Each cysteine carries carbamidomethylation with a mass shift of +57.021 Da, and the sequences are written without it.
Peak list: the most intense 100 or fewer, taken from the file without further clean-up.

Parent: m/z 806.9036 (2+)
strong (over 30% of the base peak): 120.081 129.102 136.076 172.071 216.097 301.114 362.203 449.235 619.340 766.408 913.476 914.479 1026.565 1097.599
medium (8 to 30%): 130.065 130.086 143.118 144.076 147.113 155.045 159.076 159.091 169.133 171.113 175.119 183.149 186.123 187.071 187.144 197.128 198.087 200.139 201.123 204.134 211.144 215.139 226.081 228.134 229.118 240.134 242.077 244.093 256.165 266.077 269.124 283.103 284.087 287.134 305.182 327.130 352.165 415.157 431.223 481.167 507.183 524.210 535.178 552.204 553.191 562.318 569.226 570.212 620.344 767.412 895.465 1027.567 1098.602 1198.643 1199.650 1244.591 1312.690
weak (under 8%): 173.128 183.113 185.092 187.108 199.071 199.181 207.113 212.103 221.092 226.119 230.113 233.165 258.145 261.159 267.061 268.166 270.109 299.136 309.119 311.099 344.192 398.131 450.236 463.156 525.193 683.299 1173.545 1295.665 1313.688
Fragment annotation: 147.113 [y(1) +K]; 204.134 [y(2) +G]; 305.182 [y(3) +T]; 362.203 [y(4) +G]; 449.235 [y(5) +S]; 562.318 [y(6) +L]; 619.340 [y(7) +G]; 766.408 [y(8) +F]; 913.476 [y(9) +F]; 1026.565 [y(10) +I]; 1097.599 [y(11) +A]; 1198.643 [y(12) +T]; 1312.690 [y(13) +N]; 172.071 [b(2) +NG]; 301.114 [b(3) +E]; 415.157 [b(4) +N]; 129.102 [y(1)-H2O]; 130.086 [y(1)-NH3]; 186.123 [y(2)-H2O]; 187.108 [y(2)-NH3]; 344.192 [y(4)-H2O]; 431.223 [y(5)-H2O]; 895.465 [y(9)-H2O]; 1295.665 [y(13)-NH3]; 155.045 [b(2)-NH3]; 283.103 [b(3)-H2O]; 284.087 [b(3)-NH3]; 398.131 [b(4)-NH3]; 569.226 [b(6)-H2O]; 570.212 [b(6)-NH3]; 683.299 [b(7)-NH3]; 144.076 [a(2)]; 143.118 [int(GL-CO)]; 159.076 [int(GT)]; 171.113 [int(GL)]; 173.128 [int(LS-CO)]; 183.113 [int(LS-H2O)]; 187.071 [int(GE)]; 198.087 [int(NT-H2O)]; 201.123 [int(LS)]; 216.097 [int(NT)]; 226.081 [int(EN-H2O)]; 233.165 [int(IF-CO)]; 240.134 [int(GLS-H2O)]; 244.093 [int(EN)]; 258.145 [int(GLS)]; 261.159 [int(IF)]; 269.124 [int(NTA-H2O)]; 287.134 [int(NTA)]; 352.165 [int(FFG)]; 120.081 [immonium F]; 450.236 [y(5) iso1]; 620.344 [y(7) iso1]; 767.412 [y(8) iso1]; 914.479 [y(9) iso1]; 1027.567 [y(10) iso1]; 1098.602 [y(11) iso1]; 1199.650 [y(12) iso1]; 1313.688 [y(13) iso1]
Top candidate: NGENTAIFFGLSGTGK
Assignment confidence: 0.50
Other candidates: NGENTALFFGLSGTGK (prob. 0.50)

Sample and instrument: Enzymatic digestion was performed using trypsin. Instrument used: Q Exactive. Fragmentation used: HCD.